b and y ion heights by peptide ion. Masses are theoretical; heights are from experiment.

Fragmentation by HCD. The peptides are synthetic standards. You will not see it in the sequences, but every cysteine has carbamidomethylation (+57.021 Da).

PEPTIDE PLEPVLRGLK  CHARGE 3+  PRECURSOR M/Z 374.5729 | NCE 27
147.113|0.15 y1
211.144|0.23 b2
260.197|0.01 y2
293.705|0.01 y5++
317.218|0.02 y3
340.187|0.16 b3
343.240|0.01 y6++
391.766|1.00 y7++
403.250|0.01 b7++
431.761|0.03 b8++
437.239|0.05 b4
456.287|0.16 y8++
473.319|0.04 y4
488.303|0.08 b9++
512.829|0.23 y9++
536.308|0.01 b5
586.404|0.16 y5
685.472|0.07 y6
782.525|0.36 y7
862.515|0.01 b8
911.567|0.01 y8

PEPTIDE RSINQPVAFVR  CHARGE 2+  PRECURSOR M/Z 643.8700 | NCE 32
175.119|1.00 y1
244.140|0.04 b2
274.187|0.06 y2
300.167|0.09 b5++
348.693|0.10 b6++
357.224|0.04 b3
398.227|0.15 b7++
433.746|0.08 b8++
471.267|0.09 b4
492.293|0.07 y4
507.280|0.04 b9++
599.326|0.38 b5
688.414|0.41 y6
795.447|0.21 b7
816.473|0.09 y7
866.484|0.42 b8
930.516|0.17 y8
1013.553|0.34 b9
1043.600|0.21 y9
1112.621|0.26 b10
1130.632|0.39 y10

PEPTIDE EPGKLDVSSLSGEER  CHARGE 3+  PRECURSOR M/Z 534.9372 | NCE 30
175.119|0.05 y1
227.103|0.01 b2
245.616|0.01 y4++
284.124|0.01 b3
289.132|0.05 y5++
304.162|0.12 y2
345.674|0.03 y6++
432.707|0.01 y8++
433.204|0.05 y3
457.235|0.01 b9++
490.226|0.40 y4
577.258|1.00 y5
640.330|0.01 b6
660.344|0.01 y12++
688.854|0.03 y13++
690.342|0.15 y6
737.381|0.01 y14++
739.398|0.01 b7
777.374|0.14 y7
826.430|0.01 b8
864.406|0.06 y8
913.463|0.02 b9
963.474|0.01 y9

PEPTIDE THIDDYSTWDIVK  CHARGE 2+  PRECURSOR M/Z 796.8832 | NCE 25
147.113|0.09 y1
239.114|1.00 b2
246.181|0.11 y2
352.198|0.41 b3
359.265|0.07 y3
467.225|0.09 b4
474.292|0.05 y4
506.261|0.01 y8++
560.241|0.01 b9++
582.252|0.11 b5
617.754|0.06 b10++
660.372|0.05 y5
674.296|0.02 b11++
723.830|0.01 b12++
745.315|0.09 b6
746.359|0.29 y12++
761.419|0.05 y6
832.347|0.04 b7
848.451|0.10 y7
933.395|0.04 b8
1011.515|0.12 y8
1119.474|0.03 b9
1126.542|0.11 y9
1234.501|0.15 b10
1241.568|0.50 y10
1347.585|0.10 b11
1354.652|0.69 y11
1446.654|0.06 b12

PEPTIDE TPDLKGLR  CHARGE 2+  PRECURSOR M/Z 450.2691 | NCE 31
175.119|0.07 y1
199.108|0.08 b2
237.163|0.02 y4++
288.203|0.01 y2
293.705|0.12 y5++
314.135|0.14 b3
345.224|0.26 y3
351.219|0.16 y6++
399.745|1.00 y7++
427.219|0.03 b4
473.319|0.29 y4
555.314|0.01 b5
586.404|0.35 y5
612.335|0.01 b6
701.430|0.40 y6
725.419|0.01 b7
798.483|0.10 y7

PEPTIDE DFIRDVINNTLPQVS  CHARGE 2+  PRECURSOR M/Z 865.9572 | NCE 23
106.050|0.01 y1
205.118|0.01 y2
263.103|0.01 b2
333.177|0.01 y3
376.187|0.01 b3
430.230|1.00 y4
430.237|1.00 b7++
532.288|0.01 b4
543.314|0.04 y5
594.804|0.04 b10++
644.361|0.01 y6
647.315|0.01 b5
651.346|0.02 b11++
699.872|0.01 b12++
734.910|0.01 y13++
746.383|0.03 b6
758.404|0.01 y7
763.902|0.04 b13++
813.436|0.17 b14++
859.467|0.05 b7
872.447|0.02 y8
973.510|0.02 b8
985.531|0.01 y9
1087.553|0.02 b9
1188.601|0.04 b10
1301.685|0.72 b11
1355.728|0.01 y12
1526.796|0.01 b13